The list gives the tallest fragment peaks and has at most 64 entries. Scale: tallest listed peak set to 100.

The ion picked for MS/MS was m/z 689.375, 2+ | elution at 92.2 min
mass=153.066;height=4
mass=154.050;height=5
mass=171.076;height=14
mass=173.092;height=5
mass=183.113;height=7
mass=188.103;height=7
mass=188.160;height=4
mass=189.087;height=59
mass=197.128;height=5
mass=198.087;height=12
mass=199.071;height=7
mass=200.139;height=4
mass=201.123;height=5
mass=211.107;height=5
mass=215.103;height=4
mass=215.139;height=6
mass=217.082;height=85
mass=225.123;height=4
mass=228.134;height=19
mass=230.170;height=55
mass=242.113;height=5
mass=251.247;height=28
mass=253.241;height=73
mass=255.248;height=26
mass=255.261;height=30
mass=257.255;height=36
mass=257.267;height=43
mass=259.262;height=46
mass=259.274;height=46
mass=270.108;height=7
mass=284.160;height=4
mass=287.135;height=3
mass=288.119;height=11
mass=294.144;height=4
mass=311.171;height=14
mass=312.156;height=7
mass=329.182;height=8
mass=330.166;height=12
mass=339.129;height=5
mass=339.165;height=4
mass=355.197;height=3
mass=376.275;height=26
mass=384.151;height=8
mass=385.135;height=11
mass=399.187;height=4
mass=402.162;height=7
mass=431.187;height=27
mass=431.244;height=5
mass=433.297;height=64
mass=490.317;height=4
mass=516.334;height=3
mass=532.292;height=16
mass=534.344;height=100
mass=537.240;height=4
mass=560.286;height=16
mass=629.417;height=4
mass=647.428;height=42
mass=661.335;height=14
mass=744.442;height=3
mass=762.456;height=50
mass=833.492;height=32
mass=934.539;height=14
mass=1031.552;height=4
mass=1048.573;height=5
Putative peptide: SELNTADITGK(tmt) (0.99)
PTMs: a TMT 6/10/11-plex tag on K11
Theoretical neutral mass: 1376.7350 Da
Share of listed intensity explained: 56%
Bonds covered: 9 of 10
From protein: Uncharacterized protein (MGAL_10B007857, A0A8B6DKJ4)
Location: 314-324
Precursor neutral mass: 1376.735 Da
Residues the ladder does not order: S1-E2
Annotated peaks: y3 (534.344); b2 (217.082); y2 (433.297); a2 (189.087); cleaved tag (230.170); y5 (762.456); y4 (647.428); y6 (833.492); y1 (376.275); LN internal (228.134); y7 (934.539); LNT-H2O internal (311.171); b3 (330.166); TAD internal (288.119); LNT internal (329.182); b3-H2O (312.156); TAD-H2O internal (270.108); NTAD internal (402.162); b2-H2O (199.071); IT internal (215.139); y8 (1048.573); IT-H2O internal (197.128); TA internal (173.092); y8-NH3 (1031.552); LN-CO internal (200.139); y4-H2O (629.417); y3-H2O (516.334); y5-H2O (744.442); NTA internal (287.135)

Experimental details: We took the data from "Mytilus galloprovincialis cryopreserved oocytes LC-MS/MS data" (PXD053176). The sample was obtained from Mytilus galloprovincialis. Protein digestion was performed with trypsin. The spectra were recorded on LTQ Orbitrap Elite.